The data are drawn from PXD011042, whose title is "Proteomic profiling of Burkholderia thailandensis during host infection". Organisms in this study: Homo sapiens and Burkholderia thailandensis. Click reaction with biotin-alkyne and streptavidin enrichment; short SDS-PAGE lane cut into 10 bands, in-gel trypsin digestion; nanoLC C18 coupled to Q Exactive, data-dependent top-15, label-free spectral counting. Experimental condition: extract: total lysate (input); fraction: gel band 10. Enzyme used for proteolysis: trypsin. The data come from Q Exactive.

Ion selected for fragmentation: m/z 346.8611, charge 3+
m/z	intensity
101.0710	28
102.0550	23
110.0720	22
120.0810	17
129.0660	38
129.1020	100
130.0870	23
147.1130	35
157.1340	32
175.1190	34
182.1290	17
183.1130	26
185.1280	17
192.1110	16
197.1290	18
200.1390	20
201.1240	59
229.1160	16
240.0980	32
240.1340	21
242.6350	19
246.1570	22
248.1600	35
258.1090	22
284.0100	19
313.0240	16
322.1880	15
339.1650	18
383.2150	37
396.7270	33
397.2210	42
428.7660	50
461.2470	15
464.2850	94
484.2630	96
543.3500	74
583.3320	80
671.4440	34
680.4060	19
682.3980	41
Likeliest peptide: VEQVVTHAR, 0.99
PTMs: none
Chemical formula: C44H75N15O14
Theoretical neutral mass: 1037.5618 Da
Precursor mass error: -0.3 ppm
Share of listed intensity explained: 41%
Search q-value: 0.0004
Source protein: ATP-dependent Clp protease adapter protein ClpS (clpS, Q2T0I1)
Location: 83-91
Protein's organism: Burkholderia thailandensis
Precursor neutral mass: 1037.561 Da
Order not fixed by the main ion series: V1-E2
Assignments: 101.0710 = Q immonium, 102.0550 = E immonium, 110.0720 = H immonium, 175.1190 = y(1), 192.1110 = y(3)++, 201.1240 = a(2), 229.1160 = b(2), 242.6350 = y(4)++, 246.1570 = y(2), 339.1650 = b(3)-H2O, 383.2150 = y(3), 396.7270 = y(7)-H2O++, 461.2470 = y(8)-H2O++, 484.2630 = y(4), 583.3320 = y(5), 682.3980 = y(6)